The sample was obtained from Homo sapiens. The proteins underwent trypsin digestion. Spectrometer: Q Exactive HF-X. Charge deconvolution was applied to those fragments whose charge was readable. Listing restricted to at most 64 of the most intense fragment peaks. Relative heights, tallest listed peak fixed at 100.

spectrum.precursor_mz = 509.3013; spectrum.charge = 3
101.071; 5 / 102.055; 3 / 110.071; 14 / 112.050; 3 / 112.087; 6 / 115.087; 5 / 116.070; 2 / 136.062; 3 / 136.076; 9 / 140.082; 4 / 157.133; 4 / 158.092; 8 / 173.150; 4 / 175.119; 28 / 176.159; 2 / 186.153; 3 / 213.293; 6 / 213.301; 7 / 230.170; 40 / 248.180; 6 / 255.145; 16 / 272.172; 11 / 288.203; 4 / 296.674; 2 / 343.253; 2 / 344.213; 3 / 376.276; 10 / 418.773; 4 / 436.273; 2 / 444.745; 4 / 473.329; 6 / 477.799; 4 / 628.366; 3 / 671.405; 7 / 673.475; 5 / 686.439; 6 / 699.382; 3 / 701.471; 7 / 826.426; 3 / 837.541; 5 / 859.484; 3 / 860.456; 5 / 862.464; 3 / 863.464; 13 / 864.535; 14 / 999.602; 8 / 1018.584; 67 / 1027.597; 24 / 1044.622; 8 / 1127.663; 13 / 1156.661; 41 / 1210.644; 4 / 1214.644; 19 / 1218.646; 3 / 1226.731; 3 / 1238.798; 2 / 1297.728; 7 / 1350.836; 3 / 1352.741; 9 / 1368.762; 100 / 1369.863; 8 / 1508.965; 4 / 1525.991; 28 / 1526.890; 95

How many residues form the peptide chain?
Peptide length = 8 residues.

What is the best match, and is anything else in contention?
(+229.16)-NK(+229.16)YYQVPR 0.99

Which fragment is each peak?
101.07,immonium Q
112.09,immonium R-NH3
136.08,immonium Y
158.09,y1-NH3
175.12,y1
230.17,tag ion
255.15,y2-NH3
272.17,y2
344.21,b1
673.48,a2
701.47,b2
864.54,b3
999.60,a4
1027.60,b4

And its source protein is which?
Guanylate-binding protein 2 (GBP2, P32456), residues 443 to 450.

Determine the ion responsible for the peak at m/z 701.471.
mz=701.471; ion=b2; description=the first 2 residues (NK), charge 1+

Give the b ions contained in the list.
b1, b2, b3 and b4.